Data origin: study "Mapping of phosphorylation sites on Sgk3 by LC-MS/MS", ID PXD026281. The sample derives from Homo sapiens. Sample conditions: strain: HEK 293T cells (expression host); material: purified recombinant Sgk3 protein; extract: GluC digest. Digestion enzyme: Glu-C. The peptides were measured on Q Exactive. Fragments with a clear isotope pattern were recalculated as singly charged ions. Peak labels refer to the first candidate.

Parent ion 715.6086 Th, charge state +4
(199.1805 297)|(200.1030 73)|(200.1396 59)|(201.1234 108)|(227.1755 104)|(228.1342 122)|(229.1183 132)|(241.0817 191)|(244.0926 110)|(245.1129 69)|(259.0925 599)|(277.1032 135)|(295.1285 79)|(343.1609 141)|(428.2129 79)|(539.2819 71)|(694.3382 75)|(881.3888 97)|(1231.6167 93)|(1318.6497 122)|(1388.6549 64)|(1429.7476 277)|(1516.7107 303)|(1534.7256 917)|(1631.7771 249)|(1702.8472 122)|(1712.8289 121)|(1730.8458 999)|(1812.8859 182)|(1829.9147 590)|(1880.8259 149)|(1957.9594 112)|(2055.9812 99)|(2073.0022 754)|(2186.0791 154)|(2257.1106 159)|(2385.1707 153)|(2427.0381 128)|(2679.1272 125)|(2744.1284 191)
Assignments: 277.1032 is y(2) +EE; 1231.6167 is b(11); 1318.6497 is b(12) +S; 1534.7256 is b(14) +SE; 1631.7771 is b(15) +P; 1730.8458 is b(16) +V; 1829.9147 is b(17) +V; 1957.9594 is b(18) +Q; 2073.0022 is b(19) +D; 2186.0791 is b(20) +L; 2257.1106 is b(21) +A; 2385.1707 is b(22) +Q; 259.0925 is y(2)-H2O; 1388.6549 is b(13)-NH3; 694.3382 is b(13)-H2O(2+); 1516.7107 is b(14)-H2O; 1712.8289 is b(16)-H2O; 1812.8859 is b(17)-NH3; 2055.9812 is b(19)-NH3; 1702.8472 is a(16); 200.1030 is AQ internal; 200.1396 is VQ-CO internal; 201.1234 is VT internal; 228.1342 is VQ internal; 229.1183 is DL internal; 244.0926 is QD internal; 343.1609 is VQD internal; 428.2129 is QDLA internal; 539.2819 is PVVQD internal
Hits:
  KHDLHVTSQQGSSEPVVQDLAQVVEE	high, 90%
Modified residues: none | Elemental formula: C121H195N35O45 | Calculated monoisotopic mass: 2858.4046 Da | Precursor error: +0.2 ppm | Backbone bonds with an ion: 12 of 25 | Neutral mass: 2858.405 Da | Residues the ladder does not order: K1-G11, S13-E14